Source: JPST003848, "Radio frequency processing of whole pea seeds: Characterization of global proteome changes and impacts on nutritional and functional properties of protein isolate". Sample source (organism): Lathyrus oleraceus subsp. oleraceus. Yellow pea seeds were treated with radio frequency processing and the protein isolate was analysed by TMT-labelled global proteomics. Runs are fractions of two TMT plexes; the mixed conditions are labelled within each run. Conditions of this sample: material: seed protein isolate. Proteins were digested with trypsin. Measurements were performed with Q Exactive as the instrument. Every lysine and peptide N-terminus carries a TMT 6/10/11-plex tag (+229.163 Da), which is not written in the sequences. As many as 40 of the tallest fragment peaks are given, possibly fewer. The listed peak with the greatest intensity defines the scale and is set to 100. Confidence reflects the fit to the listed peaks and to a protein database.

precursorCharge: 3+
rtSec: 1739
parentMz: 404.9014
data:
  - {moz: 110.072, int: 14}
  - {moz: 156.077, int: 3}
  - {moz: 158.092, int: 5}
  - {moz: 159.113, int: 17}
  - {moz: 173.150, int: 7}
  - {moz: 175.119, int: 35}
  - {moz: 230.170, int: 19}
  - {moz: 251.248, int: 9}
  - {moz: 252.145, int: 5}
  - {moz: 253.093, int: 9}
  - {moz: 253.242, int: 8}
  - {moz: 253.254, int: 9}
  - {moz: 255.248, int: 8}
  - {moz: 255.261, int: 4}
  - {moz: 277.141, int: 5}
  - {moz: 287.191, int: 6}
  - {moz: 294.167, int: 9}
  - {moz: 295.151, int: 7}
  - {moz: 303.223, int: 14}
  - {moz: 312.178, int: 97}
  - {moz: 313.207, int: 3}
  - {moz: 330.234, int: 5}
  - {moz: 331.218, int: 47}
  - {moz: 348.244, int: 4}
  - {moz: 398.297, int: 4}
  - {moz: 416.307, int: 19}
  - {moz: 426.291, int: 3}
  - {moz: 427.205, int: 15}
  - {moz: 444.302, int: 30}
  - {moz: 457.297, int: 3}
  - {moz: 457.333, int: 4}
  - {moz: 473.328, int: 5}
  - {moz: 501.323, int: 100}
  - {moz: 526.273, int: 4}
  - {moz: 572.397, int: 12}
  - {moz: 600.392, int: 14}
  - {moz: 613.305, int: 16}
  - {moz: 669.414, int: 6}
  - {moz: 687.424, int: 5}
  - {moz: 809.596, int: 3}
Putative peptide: TIGVSVDHR
Match probability: 99%
Modified residues: only the fixed ones
Elemental formula: C49[13C]4H90N15[15N]O16
Theoretical neutral mass: 1211.6825 Da
Precursor error: -0.1 ppm
Share of listed intensity explained: 82%
Bond coverage: 8 of 8
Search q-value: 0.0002
Peaks accounted for: 501.323 [b3]; 312.178 [y2]; 331.218 [b1]; 175.119 [y1]; 444.302 [b2]; 416.307 [a2]; 230.170 [whole tag]; 613.305 [y5]; 427.205 [y3]; 110.072 [imm(H)]; 303.223 [a1]; 600.392 [b4]; 572.397 [a4]; 294.167 [y2-H2O]; 253.093 [internal-DH]; 295.151 [y2-NH3]; 669.414 [b5-H2O]; 473.328 [a3]; 158.092 [y1-NH3]; 687.424 [b5]; 526.273 [y4]; 426.291 [b2-H2O]